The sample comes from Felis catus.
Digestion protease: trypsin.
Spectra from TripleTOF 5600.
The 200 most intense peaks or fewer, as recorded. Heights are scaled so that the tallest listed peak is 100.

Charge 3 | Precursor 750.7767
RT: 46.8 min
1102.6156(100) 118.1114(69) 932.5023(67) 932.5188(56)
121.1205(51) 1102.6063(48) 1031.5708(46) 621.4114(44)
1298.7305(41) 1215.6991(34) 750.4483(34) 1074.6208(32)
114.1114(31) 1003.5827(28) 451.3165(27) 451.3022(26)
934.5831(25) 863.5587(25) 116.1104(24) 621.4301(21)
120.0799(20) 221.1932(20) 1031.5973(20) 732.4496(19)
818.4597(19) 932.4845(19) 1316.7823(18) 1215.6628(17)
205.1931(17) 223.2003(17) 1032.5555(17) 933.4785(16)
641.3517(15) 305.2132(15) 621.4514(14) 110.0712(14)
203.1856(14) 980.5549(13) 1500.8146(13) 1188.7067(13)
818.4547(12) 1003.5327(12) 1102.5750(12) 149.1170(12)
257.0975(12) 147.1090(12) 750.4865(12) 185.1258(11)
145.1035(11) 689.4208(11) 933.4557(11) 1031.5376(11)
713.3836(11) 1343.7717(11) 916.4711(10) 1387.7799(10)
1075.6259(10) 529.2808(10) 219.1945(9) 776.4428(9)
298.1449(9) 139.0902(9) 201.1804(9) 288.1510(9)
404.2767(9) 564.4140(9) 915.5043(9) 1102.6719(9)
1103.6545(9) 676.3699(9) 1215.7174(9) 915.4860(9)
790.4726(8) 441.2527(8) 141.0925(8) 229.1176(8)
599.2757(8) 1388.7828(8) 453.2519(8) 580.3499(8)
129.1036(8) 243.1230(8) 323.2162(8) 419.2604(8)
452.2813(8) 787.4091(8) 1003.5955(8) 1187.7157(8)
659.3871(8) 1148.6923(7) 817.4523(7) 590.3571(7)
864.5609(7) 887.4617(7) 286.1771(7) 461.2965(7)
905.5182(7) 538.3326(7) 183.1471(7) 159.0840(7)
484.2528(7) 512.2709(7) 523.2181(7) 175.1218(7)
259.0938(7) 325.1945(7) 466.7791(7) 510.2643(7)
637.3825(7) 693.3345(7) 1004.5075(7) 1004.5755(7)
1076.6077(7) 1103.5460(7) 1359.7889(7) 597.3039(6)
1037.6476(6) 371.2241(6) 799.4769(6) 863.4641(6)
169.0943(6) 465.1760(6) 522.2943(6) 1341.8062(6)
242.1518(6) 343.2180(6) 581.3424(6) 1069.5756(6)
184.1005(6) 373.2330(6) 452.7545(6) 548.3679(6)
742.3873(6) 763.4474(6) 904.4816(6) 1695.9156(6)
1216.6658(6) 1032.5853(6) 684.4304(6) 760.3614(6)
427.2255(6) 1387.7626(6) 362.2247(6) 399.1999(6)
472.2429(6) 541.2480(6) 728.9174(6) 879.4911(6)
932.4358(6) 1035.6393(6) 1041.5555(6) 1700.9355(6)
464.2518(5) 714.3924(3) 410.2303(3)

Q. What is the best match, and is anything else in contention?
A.
- [iTRAQ8plex]-REVENVAITALEGLK[iTRAQ8plex]	0.99

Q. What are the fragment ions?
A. {"451.3165": "y1", "621.4301": "y3", "863.5587": "y5", "934.5831": "y6", "1035.6393": "y7", "1148.6923": "y8", "590.3571": "b2", "689.4208": "b3", "818.4597": "b4", "932.5023": "b5", "1031.5708": "b6", "1102.6156": "b7", "1215.6991": "b8", "1387.7799": "b10", "732.4496": "y4-H2O", "915.4860": "b5-NH3", "1298.7305": "b9-H2O", "790.4726": "a4", "1003.5827": "a6", "1074.6208": "a7", "1359.7889": "a10", "286.1771": "internal AIT", "305.2132": "whole tag", "114.1114": "reporter", "116.1104": "reporter", "118.1114": "reporter", "121.1205": "reporter", "864.5609": "y5 M+1", "1075.6259": "a7 M+1", "1388.7828": "b10 M+1"}

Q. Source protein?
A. Creatine kinase S-type, mitochondrial (CKMT2, A0ABI7Z3B1), residues 186 to 200.

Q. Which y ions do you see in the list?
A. y1, y3, y5, y6, y7 and y8.

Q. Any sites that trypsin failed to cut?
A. 1, namely after R1.

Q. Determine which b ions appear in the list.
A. b2, b3, b4, b5, b6, b7, b8 and b10.